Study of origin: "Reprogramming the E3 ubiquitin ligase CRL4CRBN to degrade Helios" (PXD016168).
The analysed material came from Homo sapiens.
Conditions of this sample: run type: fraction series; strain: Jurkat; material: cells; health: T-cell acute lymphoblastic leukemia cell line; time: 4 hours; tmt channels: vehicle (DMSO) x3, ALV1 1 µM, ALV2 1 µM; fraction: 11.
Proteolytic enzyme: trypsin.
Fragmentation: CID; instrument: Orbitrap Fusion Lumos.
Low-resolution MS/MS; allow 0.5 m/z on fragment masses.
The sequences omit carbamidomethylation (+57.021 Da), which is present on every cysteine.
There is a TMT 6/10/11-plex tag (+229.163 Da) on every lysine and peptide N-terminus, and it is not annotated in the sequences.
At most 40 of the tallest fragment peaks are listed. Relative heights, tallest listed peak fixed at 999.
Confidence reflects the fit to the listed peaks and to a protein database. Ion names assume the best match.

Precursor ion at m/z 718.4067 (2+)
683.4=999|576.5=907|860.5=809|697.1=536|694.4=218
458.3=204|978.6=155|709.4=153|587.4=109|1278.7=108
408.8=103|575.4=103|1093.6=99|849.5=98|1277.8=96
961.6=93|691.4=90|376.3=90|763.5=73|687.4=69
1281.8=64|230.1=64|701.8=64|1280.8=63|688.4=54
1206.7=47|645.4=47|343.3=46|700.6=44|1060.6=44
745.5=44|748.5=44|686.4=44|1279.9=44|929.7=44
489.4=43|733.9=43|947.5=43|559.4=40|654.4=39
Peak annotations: 343.3 -> b1, 376.3 -> y1, 458.3 -> b2, 489.4 -> y2, 576.5 -> y3, 587.4 -> b3, 688.4 -> b4, 691.4 -> y4, 709.4 -> precursor-18(2+), 745.5 -> b5, 748.5 -> y5, 849.5 -> y6, 860.5 -> b6, 947.5 -> b7, 961.6 -> y7-17, 978.6 -> y7, 1060.6 -> b8, 1093.6 -> y8
Assignment: LDETGN(deam)SLK - 99%
Modified residues: deamidation on N6; Theoretical neutral mass: 1434.7972 Da; Matched intensity: 51%; Backbone bonds with an ion: 8 of 8; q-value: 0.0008; From protein: DNA topoisomerase 2-alpha (TOP2A, P11388); Location: 279-287; Protein's organism: Homo sapiens; Stretches of unproven order: none